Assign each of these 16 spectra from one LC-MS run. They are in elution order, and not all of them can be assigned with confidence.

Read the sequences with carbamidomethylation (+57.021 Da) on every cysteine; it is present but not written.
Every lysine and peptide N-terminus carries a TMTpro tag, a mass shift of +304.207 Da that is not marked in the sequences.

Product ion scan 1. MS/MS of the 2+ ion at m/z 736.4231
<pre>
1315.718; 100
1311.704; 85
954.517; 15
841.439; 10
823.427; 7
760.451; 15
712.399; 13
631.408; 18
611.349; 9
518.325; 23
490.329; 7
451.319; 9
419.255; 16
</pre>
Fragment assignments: 451.319 is y1, 611.349 is y2, 712.399 is y3, 841.439 is y4, 954.517 is y5, 419.255 is b1, 518.325 is b2, 631.408 is b3, 760.451 is b4, 823.427 is y4-H2O, 490.329 is a2
Candidate sequences:
* NVIETCK [0.99]
Modified residues: only the fixed ones; Share of listed intensity explained: 43%; Backbone bonds with an ion: 6 of 6; Species: Homo sapiens

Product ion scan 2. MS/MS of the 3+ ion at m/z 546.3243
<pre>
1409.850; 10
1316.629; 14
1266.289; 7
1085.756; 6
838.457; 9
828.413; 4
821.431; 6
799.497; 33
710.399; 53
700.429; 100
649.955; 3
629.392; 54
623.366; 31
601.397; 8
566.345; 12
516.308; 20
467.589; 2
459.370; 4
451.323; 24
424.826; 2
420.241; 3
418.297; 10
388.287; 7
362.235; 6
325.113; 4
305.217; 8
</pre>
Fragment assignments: 451.323 is y1, 566.345 is y2, 623.366 is y3, 710.399 is y4, 838.457 is y5, 362.235 is b1, 516.308 is b3, 629.392 is b4, 700.429 is b5, 799.497 is b6, 821.431 is y5-NH3, 601.397 is a4
Candidate sequences:
* GPGLAVQSGDK [0.99]
Modified residues: only the fixed ones; Share of listed intensity explained: 81%; Backbone bonds with an ion: 9 of 10; Species: Homo sapiens

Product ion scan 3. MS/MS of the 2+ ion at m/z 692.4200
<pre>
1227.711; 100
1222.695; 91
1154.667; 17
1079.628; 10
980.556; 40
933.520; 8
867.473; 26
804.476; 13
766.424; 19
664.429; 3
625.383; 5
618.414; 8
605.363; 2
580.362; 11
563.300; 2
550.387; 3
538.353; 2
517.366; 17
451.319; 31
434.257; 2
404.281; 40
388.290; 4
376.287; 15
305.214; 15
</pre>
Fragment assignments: 451.319 is y1, 580.362 is y2, 766.424 is y4, 867.473 is y5, 980.556 is y6, 404.281 is b1, 517.366 is b2, 618.414 is b3, 804.476 is b5, 933.520 is b6, 376.287 is a1, 305.214 is whole tag
Candidate sequences:
* VLTGEEK [0.99]
Modified residues: only the fixed ones; Share of listed intensity explained: 50%; Backbone bonds with an ion: 5 of 6; Species: Homo sapiens

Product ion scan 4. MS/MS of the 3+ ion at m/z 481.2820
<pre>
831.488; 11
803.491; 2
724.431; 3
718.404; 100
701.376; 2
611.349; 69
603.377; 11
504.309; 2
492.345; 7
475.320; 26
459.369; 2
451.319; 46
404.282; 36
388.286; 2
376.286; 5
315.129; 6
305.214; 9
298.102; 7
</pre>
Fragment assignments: 451.319 is y1, 611.349 is y2, 724.431 is y3, 404.282 is b1, 475.320 is b2, 603.377 is b3, 718.404 is b4, 831.488 is b5, 701.376 is b4-NH3, 376.286 is a1, 803.491 is a5, 315.129 is internal-AQD, 305.214 is whole tag
Candidate sequences:
* VAQDLCK [0.99]
Modified residues: only the fixed ones; Share of listed intensity explained: 94%; Backbone bonds with an ion: 6 of 6; Species: Homo sapiens

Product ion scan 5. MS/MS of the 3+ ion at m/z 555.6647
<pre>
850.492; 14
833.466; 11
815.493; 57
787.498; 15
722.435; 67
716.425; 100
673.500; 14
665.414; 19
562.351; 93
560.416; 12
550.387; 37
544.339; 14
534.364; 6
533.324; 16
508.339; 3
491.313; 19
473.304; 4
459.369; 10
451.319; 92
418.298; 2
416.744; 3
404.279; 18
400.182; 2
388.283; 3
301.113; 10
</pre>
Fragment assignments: 451.319 is y1, 550.387 is y2, 665.414 is y3, 722.435 is y4, 850.492 is y5, 404.279 is b1, 491.313 is b2, 562.351 is b3, 716.425 is b5, 815.493 is b6, 833.466 is y5-NH3, 416.744 is y5-H2O^2, 473.304 is b2-H2O, 544.339 is b3-H2O, 787.498 is a6, 301.113 is internal-QGD, 400.182 is internal-VQGD
Candidate sequences:
* VSAPGVQGDVK [0.99]
Modified residues: only the fixed ones; Share of listed intensity explained: 90%; Backbone bonds with an ion: 9 of 10; Species: Homo sapiens

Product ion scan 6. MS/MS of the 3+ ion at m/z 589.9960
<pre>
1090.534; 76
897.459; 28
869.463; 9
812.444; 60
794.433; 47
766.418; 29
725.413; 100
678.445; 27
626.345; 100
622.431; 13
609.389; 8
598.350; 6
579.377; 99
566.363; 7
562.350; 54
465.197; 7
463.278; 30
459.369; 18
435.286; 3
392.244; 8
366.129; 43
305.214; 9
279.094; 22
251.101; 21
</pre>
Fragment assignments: 579.377 is y2, 678.445 is y3, 392.244 is b1, 463.278 is b2, 626.345 is b3, 725.413 is b4, 812.444 is b5, 1090.534 is b7, 562.350 is y2-NH3, 794.433 is b5-H2O, 435.286 is a2, 598.350 is a3, 251.101 is internal-SY, 279.094 is internal-YD, 366.129 is internal-SYD, 465.197 is internal-VSYD, 305.214 is whole tag
Candidate sequences:
* SAYVSYDVQK [0.99]
Modified residues: only the fixed ones; Share of listed intensity explained: 86%; Backbone bonds with an ion: 7 of 9; Species: Homo sapiens

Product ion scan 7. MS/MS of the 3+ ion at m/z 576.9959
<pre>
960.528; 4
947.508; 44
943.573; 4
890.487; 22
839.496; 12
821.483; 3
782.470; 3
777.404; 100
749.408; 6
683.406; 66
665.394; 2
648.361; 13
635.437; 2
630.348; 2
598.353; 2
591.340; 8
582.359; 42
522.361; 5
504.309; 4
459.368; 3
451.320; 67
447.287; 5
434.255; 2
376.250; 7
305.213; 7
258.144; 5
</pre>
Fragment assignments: 451.320 is y1, 582.359 is y2, 683.406 is y3, 782.470 is y4, 839.496 is y5, 376.250 is b1, 447.287 is b2, 504.309 is b3, 591.340 is b4, 648.361 is b5, 777.404 is b6, 890.487 is b7, 947.508 is b8, 665.394 is y3-H2O, 821.483 is y5-H2O, 630.348 is b5-H2O, 749.408 is a6, 258.144 is internal-GVT, 305.213 is whole tag
Candidate sequences:
* AAGSGELGVTMK [0.99]
Modified residues: only the fixed ones; Share of listed intensity explained: 95%; Backbone bonds with an ion: 11 of 11; Species: Homo sapiens

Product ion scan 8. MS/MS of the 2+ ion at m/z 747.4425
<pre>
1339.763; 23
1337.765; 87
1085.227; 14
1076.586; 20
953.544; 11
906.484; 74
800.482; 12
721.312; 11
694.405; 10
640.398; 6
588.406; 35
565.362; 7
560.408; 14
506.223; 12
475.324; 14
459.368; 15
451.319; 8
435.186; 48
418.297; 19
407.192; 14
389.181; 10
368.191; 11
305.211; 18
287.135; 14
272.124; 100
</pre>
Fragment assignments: 451.319 is y1, 565.362 is y2, 694.405 is y3, 906.484 is y5, 1076.586 is y7, 418.297 is b1, 475.324 is b2, 588.406 is b3, 800.482 is b5, 560.408 is a3, 305.211 is whole tag
Candidate sequences:
* LGLPDENK [0.99]
Modified residues: only the fixed ones; Share of listed intensity explained: 38%; Backbone bonds with an ion: 6 of 7; Species: Homo sapiens

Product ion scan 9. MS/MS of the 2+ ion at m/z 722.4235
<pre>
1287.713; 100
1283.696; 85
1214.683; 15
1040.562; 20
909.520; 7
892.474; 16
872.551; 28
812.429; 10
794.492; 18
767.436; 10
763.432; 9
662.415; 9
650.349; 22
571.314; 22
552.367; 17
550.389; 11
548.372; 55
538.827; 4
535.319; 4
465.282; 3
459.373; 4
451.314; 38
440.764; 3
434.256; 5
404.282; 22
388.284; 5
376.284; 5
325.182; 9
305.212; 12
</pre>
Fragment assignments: 451.314 is y1, 552.367 is y2, 794.492 is y4, 909.520 is y5, 1040.562 is y6, 404.282 is b1, 535.319 is b2, 650.349 is b3, 763.432 is b4, 892.474 is b5, 376.284 is a1, 305.212 is whole tag
Candidate sequences:
* VMDLETK [0.99]
Modified residues: only the fixed ones; Share of listed intensity explained: 34%; Backbone bonds with an ion: 6 of 6; Species: Homo sapiens

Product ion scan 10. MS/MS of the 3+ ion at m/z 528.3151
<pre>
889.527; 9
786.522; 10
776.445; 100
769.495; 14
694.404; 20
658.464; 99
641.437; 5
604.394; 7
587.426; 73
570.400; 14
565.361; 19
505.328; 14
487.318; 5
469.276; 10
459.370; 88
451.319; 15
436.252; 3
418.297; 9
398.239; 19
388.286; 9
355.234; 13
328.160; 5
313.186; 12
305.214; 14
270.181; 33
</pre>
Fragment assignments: 451.319 is y1, 565.361 is y2, 694.404 is y3, 418.297 is b1, 505.328 is b2, 604.394 is b3, 776.445 is b5, 889.527 is b6, 487.318 is b2-H2O, 305.214 is whole tag
Candidate sequences:
* LSVGDIENK [0.99]
Modified residues: only the fixed ones; Share of listed intensity explained: 34%; Backbone bonds with an ion: 7 of 8; Species: Homo sapiens

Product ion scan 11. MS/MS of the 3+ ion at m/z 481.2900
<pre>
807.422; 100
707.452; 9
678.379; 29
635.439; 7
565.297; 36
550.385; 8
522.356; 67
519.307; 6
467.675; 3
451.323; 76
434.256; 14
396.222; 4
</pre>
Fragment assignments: 451.323 is y1, 522.356 is y2, 635.439 is y3, 434.256 is b1, 565.297 is b2, 678.379 is b3, 807.422 is b4
Candidate sequences:
* EMLELAK [0.99]
Modified residues: only the fixed ones; Share of listed intensity explained: 92%; Backbone bonds with an ion: 6 of 6; Species: Homo sapiens

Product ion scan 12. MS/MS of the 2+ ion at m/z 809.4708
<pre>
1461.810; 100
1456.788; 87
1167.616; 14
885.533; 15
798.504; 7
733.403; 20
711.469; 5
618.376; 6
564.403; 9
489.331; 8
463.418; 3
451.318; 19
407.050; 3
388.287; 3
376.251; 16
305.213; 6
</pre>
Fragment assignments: 451.318 is y1, 564.403 is y2, 711.469 is y3, 798.504 is y4, 885.533 is y5, 376.251 is b1, 489.331 is b2, 618.376 is b3, 733.403 is b4, 1167.616 is b8, 305.213 is whole tag
Candidate sequences:
* ALEDSSFLK [0.99]
Modified residues: only the fixed ones; Share of listed intensity explained: 39%; Backbone bonds with an ion: 8 of 8; Species: Homo sapiens

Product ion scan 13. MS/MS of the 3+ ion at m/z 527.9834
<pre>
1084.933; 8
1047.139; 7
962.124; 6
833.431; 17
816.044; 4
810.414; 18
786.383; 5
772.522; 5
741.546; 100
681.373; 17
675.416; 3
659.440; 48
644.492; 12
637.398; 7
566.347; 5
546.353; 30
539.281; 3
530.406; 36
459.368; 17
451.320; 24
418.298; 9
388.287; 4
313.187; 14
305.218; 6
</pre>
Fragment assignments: 451.320 is y1, 566.347 is y2, 681.373 is y3, 810.414 is y4, 418.298 is b1, 546.353 is b2, 659.440 is b3, 772.522 is b4
Candidate sequences:
* LQLLEDDK [0.99]
Modified residues: only the fixed ones; Share of listed intensity explained: 38%; Backbone bonds with an ion: 7 of 7; Species: Homo sapiens

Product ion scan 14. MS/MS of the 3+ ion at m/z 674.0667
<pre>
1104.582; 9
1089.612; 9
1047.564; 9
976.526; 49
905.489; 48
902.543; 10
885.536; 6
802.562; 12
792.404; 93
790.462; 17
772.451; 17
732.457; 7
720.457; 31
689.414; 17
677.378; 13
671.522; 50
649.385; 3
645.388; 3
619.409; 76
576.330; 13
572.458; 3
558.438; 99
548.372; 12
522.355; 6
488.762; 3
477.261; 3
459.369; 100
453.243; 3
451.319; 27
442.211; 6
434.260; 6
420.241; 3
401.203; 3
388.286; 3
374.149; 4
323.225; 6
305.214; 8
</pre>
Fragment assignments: no ion series assigned
Candidate sequences: not identified

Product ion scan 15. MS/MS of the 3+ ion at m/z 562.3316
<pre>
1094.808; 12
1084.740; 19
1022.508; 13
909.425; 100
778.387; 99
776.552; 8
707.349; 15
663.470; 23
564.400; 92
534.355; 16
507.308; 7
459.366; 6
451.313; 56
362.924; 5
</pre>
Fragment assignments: 451.313 is y1, 564.400 is y2, 663.470 is y3, 776.552 is y4, 707.349 is b4, 778.387 is b5, 909.425 is b6, 1022.508 is b7
Candidate sequences:
* DGTEAMLVLK [0.99]
Modified residues: only the fixed ones; Share of listed intensity explained: 86%; Backbone bonds with an ion: 6 of 9; Species: Homo sapiens

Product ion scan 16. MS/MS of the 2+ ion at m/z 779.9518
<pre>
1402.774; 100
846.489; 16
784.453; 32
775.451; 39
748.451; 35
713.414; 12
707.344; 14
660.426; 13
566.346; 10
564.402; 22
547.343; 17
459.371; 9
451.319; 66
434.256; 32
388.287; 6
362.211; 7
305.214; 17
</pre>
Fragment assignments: 451.319 is y1, 566.346 is y2, 713.414 is y3, 784.453 is y4, 434.256 is b1, 547.343 is b2, 660.426 is b3, 775.451 is b4, 846.489 is b5, 305.214 is whole tag
Candidate sequences:
* EILDAFDK [0.99]
Modified residues: only the fixed ones; Share of listed intensity explained: 57%; Backbone bonds with an ion: 7 of 7; Species: Homo sapiens

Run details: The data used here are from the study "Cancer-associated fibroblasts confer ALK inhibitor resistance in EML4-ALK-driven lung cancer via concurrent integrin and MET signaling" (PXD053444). Species of origin: Homo sapiens. The study asks how cancer-associated fibroblasts make EML4-ALK-driven non-small cell lung cancer cells resistant to ALK kinase inhibitors. Cell-type-specific labelling with amino acid precursors (CTAP) was combined with TMTpro 16-plex expression proteomics to compare cancer cells in monoculture and in coculture with fibroblasts, treated with vehicle (DMSO) or an ALK inhibitor, with 4 replicates each. All runs here are high-pH fractions of one multiplexed pool. Conditions of this sample: run type: fraction series; extract: whole proteome (no phospho-enrichment); tmt channels: vehicle (DMSO) or ALK inhibitor (AL1), monoculture or coculture with fibroblasts, 4 replicates each; fraction: 15. The digestion used trypsin. Spectra were acquired on Q Exactive.